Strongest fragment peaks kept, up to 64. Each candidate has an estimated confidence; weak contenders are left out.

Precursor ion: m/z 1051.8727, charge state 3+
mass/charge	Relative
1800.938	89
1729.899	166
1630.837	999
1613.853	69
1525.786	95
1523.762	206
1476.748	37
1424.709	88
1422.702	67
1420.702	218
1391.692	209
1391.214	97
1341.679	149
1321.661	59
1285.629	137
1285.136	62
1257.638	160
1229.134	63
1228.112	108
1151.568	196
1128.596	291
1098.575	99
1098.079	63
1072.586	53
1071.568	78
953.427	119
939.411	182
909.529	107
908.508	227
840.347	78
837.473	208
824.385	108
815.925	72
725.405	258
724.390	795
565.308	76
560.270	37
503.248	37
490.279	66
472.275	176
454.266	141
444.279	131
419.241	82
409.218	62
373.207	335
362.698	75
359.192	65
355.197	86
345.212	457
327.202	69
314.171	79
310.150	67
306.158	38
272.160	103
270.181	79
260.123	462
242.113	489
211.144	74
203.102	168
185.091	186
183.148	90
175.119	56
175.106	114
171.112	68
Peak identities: 175.119: y1+, 306.158: y2+, 419.241: y3+, 490.279: y4+, 314.171: y5++, 724.390: y6+, 362.698: y6++, 837.473: y7+, 908.508: y8+, 1098.079: y20++, 1285.136: y24++, 1341.679: y25++, 1391.214: y26++, 203.102: b2+, 260.123: b3+, 373.207: b4+, 472.275: b5+, 1424.709: b28++, 185.091: b2-H2O+, 242.113: b3-H2O+, 355.197: b4-H2O+, 454.266: b5-H2O+, 175.106: a2+, 345.212: a4+, 444.279: a5+, 171.112: int GI, 183.148: int PI-CO, 211.144: int PI, 270.181: int GIV, 272.160: int TGI, 503.248: int PIYE, 560.270: int PIYEG, 1098.575: y20++ 13C, 1285.629: y24++ 13C
Match: TTGIVLDSGDGVSHTVPIYEGFALPHAIMR
Est. probability: 90%
Precursor error: -0.1 ppm; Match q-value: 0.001

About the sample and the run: Conditions of this sample: organism: Trichodesmium; material: colonies of mixed morphology; setting: open ocean surface, subtropical Atlantic; extract: SDS protein extract, tryptic digest. The enzyme used for digestion was trypsin. The instrument in this experiment was Q Exactive HF.